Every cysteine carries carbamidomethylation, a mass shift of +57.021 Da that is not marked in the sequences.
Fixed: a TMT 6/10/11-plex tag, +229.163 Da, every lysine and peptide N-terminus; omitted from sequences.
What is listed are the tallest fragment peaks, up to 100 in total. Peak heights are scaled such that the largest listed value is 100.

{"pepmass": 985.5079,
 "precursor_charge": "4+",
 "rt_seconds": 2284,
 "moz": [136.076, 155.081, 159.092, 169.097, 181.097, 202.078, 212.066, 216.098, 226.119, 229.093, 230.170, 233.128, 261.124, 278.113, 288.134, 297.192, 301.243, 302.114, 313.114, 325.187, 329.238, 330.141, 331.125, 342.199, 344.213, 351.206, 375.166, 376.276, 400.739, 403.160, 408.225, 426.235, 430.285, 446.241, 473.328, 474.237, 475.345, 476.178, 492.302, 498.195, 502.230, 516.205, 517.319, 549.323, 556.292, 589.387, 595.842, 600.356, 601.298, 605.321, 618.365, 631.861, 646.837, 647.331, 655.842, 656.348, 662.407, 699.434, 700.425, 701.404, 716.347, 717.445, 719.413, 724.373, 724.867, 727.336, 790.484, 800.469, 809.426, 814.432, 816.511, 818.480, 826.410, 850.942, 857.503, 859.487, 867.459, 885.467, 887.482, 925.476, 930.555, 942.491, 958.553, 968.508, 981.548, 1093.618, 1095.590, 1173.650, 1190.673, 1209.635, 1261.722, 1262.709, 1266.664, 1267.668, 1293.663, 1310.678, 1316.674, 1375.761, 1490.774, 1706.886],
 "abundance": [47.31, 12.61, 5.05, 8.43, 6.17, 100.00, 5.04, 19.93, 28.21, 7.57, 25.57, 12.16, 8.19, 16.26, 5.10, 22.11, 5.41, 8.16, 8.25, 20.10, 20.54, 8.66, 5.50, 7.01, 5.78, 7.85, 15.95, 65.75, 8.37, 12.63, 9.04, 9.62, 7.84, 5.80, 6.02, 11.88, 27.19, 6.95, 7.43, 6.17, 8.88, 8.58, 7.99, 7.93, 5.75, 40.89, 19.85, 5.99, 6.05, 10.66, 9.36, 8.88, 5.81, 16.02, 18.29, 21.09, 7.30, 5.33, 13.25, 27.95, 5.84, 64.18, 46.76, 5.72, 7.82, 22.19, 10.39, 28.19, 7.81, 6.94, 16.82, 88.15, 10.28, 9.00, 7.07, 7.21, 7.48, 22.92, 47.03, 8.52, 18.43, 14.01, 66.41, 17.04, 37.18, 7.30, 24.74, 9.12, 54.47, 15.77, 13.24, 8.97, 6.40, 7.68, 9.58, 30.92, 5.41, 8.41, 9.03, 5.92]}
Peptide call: VTSTTVYNNTPGAVTWDVVNTNNAPYNVQNVK (confidence 0.99)
PTMs: only the fixed ones | Elemental formula: C168[13C]8H274N44[15N]2O56 | Calculated mass: 3938.0216 Da | Mass error: -4.8 ppm | Backbone bonds with an ion: 21 of 31 | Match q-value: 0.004 | Precursor neutral mass: 3938.002 Da
What each peak is:
immonium Y 136.08
int(PG) 155.08
immonium W 159.09
int(AP) 169.10
int(NT) 216.10
int(PGA) 226.12
int(NN) 229.09
tag ion 230.17
int(PY-CO) 233.13
int(PY) 261.12
int(YN) 278.11
int(TW) 288.13
a1 301.24
int(WD) 302.11
int(PGAV) 325.19
b1 329.24
int(NNT) 330.14
int(PYN) 375.17
y1 376.28
int(TWD) 403.16
int(PGAVT) 426.24
b2 430.29
int(PYNV) 474.24
y2 475.35
int(VTWD) 502.23
b3 517.32
y3 589.39
y8++ 595.84
b4-H2O 600.36
b4 618.37
y4-H2O 699.43
y4-NH3 700.43
b5-H2O 701.40
y4 717.45
b5 719.41
a6 790.48
b6-H2O 800.47
y5 816.51
b6 818.48
y6 930.56
b7 981.55
y7 1093.62
b8 1095.59
y8-NH3 1173.65
y8 1190.67
b9 1209.64
y9 1261.72
y21++ 1266.66
b10-NH3 1293.66
b10 1310.68
y10 1375.76

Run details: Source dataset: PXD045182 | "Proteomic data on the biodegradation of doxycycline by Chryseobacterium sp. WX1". The sample was prepared from Chryseobacterium sp. P567. The sample: strain: WX1; material: cells; time: 24 h; medium: doxycycline degradation medium. Proteolysis was carried out with trypsin. Mass spectrometer: Orbitrap Exploris 480. Fragmentation method: HCD.